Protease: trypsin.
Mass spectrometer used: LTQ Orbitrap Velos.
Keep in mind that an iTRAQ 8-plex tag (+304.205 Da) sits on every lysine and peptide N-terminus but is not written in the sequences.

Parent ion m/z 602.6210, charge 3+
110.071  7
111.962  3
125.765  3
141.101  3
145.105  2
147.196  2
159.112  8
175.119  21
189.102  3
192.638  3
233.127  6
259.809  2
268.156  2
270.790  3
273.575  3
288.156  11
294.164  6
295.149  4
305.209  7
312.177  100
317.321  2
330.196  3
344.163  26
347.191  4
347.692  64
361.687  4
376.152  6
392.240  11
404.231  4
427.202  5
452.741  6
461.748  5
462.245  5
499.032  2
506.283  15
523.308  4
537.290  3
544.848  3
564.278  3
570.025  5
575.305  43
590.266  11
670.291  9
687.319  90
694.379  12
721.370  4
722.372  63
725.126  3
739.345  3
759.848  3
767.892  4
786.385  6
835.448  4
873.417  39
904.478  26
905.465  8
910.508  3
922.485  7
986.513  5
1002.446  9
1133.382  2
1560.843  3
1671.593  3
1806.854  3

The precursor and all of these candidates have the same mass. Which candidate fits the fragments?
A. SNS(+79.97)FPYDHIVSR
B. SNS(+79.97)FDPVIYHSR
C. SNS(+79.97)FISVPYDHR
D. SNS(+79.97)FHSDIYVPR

Answer: C
The number of matched b and y ions is 4 for A, 4 for B, 11 for C and 4 for D.

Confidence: 99%
Assignments: imm H 110.071 | y1 175.119 | y2-H2O 294.164 | y2-NH3 295.149 | intact tag 305.209 | y2 312.177 | y5^2+ 344.163 | internal PYD 376.152 | b1 392.240 | y3 427.202 | b2 506.283 | b3-H3PO4 575.305 | y4 590.266 | y5-NH3 670.291 | y5 687.319 | b4-H3PO4 722.372 | y6 786.385 | b5-H3PO4 835.448 | y7 873.417 | b6-H3PO4 922.485 | y8 986.513 | b6-H2O 1002.446